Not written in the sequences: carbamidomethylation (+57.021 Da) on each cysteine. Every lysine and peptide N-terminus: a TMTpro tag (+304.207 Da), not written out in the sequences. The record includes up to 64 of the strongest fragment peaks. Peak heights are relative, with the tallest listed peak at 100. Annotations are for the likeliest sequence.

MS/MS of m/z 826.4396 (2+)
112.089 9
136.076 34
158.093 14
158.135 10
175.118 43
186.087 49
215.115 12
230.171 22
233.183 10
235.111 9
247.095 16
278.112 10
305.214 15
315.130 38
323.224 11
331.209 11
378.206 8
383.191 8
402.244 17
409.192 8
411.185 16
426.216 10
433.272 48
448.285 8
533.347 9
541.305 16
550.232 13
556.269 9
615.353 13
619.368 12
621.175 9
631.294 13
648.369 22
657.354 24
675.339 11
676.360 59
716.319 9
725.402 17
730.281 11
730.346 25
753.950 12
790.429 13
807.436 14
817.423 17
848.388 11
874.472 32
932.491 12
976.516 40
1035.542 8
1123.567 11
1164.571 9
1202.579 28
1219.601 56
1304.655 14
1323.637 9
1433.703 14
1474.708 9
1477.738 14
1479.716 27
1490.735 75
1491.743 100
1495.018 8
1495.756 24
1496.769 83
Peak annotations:
y1	175.118
y3	331.209
y4	402.244
y6	615.353
y9	976.516
y12	1219.601
b1	433.272
b4	676.360
b12	1477.738
y1-NH3	158.093
y2-NH3	215.115
y12-NH3	1202.579
b10-NH3	1304.655
precursor-H2O^2	817.423
immonium Y	136.076
tag ion	305.214
Proposed sequence: QGGEPTYNVAVGR [almost certain]
Elemental formula: C65[13C]7H115N19[15N]2O23
Calculated monoisotopic mass: 1650.8650 Da
Bond coverage: 6 of 12
From protein: Profilin-2 (PFN2, P35080)
Protein positions: 93-105
Measured neutral mass: 1650.865 Da
Termini: one end was not made by the enzyme
Residues the ladder does not order: G2-E4, P5-Y7, N8-V9, V11-G12

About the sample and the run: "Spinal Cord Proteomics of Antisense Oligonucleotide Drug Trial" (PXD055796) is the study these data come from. Material from Homo sapiens was analysed. Conditions of this sample: run type: fraction series; material: spinal cord tissue; extract: high-pH reversed-phase peptide fraction; fraction: 57. Digestion of the proteins employed trypsin. Mass spectrometer Orbitrap Astral, fragmentation HCD.